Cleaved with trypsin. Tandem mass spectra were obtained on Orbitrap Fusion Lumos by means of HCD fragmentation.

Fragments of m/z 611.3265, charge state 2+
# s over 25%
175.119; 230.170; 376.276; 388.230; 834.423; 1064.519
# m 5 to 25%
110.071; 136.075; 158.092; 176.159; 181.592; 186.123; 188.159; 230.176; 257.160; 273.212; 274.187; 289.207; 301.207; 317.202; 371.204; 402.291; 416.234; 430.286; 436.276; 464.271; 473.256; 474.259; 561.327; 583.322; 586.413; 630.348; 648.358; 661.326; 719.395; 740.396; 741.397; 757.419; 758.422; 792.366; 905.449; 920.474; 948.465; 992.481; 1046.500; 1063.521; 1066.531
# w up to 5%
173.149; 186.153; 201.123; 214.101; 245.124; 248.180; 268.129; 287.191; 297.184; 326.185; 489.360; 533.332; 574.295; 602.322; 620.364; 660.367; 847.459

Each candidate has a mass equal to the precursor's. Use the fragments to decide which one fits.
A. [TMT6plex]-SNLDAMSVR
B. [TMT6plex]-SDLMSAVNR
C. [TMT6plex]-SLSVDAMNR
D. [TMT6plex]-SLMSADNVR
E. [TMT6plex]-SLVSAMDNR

D; [TMT6plex]-SLMSADNVR.

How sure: 99%
Assignments: 158.092 = y(1)-NH3, 175.119 = y(1), 230.170 = intact tag, 257.160 = y(2)-NH3, 274.187 = y(2), 289.207 = a(1), 317.202 = b(1), 371.204 = y(3)-NH3, 388.230 = y(3), 402.291 = a(2), 430.286 = b(2), 533.332 = a(3), 561.327 = b(3), 574.295 = y(5), 602.322 = parent-H2O++, 620.364 = a(4), 630.348 = b(4)-H2O, 648.358 = b(4), 661.326 = y(6), 719.395 = b(5), 792.366 = y(7), 834.423 = b(6), 905.449 = y(8), 920.474 = a(7), 948.465 = b(7)